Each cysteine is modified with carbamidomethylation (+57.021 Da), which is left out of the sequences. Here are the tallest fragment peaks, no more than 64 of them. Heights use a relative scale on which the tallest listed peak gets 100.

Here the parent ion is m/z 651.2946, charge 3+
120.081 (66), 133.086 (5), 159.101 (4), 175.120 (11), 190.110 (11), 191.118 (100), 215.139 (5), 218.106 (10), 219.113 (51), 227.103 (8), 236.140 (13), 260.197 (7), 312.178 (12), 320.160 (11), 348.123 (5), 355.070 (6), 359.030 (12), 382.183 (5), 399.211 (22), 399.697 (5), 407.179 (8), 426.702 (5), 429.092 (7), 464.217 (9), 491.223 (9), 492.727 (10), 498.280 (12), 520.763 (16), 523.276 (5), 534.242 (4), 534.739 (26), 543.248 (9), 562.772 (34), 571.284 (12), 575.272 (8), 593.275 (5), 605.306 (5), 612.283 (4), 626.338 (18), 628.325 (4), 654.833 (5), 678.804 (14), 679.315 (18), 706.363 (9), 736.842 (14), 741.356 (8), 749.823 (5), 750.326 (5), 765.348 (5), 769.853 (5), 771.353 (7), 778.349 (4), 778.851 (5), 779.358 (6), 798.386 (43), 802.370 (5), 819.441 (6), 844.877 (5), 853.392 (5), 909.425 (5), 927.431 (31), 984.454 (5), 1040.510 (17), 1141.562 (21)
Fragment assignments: 175.120 [y1]; 312.178 [y2]; 399.211 [y3]; 498.280 [y4]; 626.338 [y5]; 798.386 [y7]; 399.697 [y7++]; 927.431 [y8]; 464.217 [y8++]; 1040.510 [y9]; 520.763 [y9++]; 1141.562 [y10]; 571.284 [y10++]; 765.348 [y13++]; 382.183 [y3-NH3]; 909.425 [y8-H2O]; 562.772 [y10-NH3++]; 215.139 [internal-IT]; 348.123 [internal-TMD]; 120.081 [immonium F]
Candidate sequences:
- [Carbamyl]-FTMDCITLEGDQVSHR 0.99
Formula: C80H126N24O29S2; Calculated mass: 1950.8564 Da; Matched intensity: 42%; Cleavages seen: 10 of 15; Protein: Structural maintenance of chromosomes protein 3 (SMC3, Q9UQE7); Residues: 646-661; Neutral mass: 1950.862 Da; Stretches of unproven order: F1-M3, D4-I6, G10-D11

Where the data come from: The biological material was derived from Homo sapiens. The method of fragmentation was HCD.